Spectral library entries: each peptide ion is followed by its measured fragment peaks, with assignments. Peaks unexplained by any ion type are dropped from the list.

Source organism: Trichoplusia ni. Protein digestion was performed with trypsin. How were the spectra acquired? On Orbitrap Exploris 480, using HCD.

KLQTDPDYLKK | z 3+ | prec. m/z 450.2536
129.102 (I=999) y1-H2O, 130.086 (I=192) y1-NH3
136.075 (I=366) Imm-Y, 147.113 (I=225) y1
213.087 (I=286) int DP, 242.151 (I=92) int LQ
242.186 (I=158) b2, 275.208 (I=188) y2
345.141 (I=120) int QTD, 370.244 (I=93) b3
373.214 (I=91) y6-H2O 2+, 376.152 (I=226) int PDY
382.219 (I=357) y6 2+, 388.293 (I=147) y3
453.282 (I=158) b4-H2O, 471.292 (I=122) b4
551.356 (I=221) y4, 586.320 (I=497) b5
666.383 (I=292) y5, 763.435 (I=274) y6
798.393 (I=90) b7
Chance of being right: 99%

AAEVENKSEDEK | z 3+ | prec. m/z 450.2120
129.102 (I=718) y1-H2O, 130.086 (I=449) y1-NH3
143.081 (I=999) b2, 147.113 (I=452) y1
258.144 (I=697) y2-H2O, 276.155 (I=798) y2
425.201 (I=126) y7 2+, 480.715 (I=160) y8-H2O 2+
539.254 (I=372) y9 2+, 594.773 (I=424) y10-H2O 2+
603.779 (I=265) y10 2+, 607.257 (I=619) y5
639.299 (I=145) y11 2+, 735.352 (I=266) y6
849.392 (I=381) y7, 960.426 (I=120) y8-H2O
978.435 (I=634) y8, 1077.510 (I=124) y9
Chance of being right: 99%

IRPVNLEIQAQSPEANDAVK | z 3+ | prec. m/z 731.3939
130.087 (I=82) y1-NH3, 200.103 (I=161) int QA
242.151 (I=112) int IQ, 253.166 (I=125) b2-NH3
270.192 (I=113) b2, 347.226 (I=140) b6 2+
411.745 (I=283) b7 2+, 422.213 (I=250) y8 2+
432.244 (I=109) y4, 567.835 (I=96) b10 2+
568.341 (I=97) b10 2+ iso1, 580.357 (I=158) b5
617.328 (I=135) y6, 822.484 (I=999) b7
843.420 (I=841) y8, 930.451 (I=409) y9
935.567 (I=388) b8, 1035.626 (I=92) a9
1041.483 (I=107) y10-NH3, 1063.624 (I=207) b9
1106.663 (I=97) a10, 1129.552 (I=239) y11
1134.663 (I=141) b10, 1135.661 (I=145) b10 iso1
Chance of being right: 99%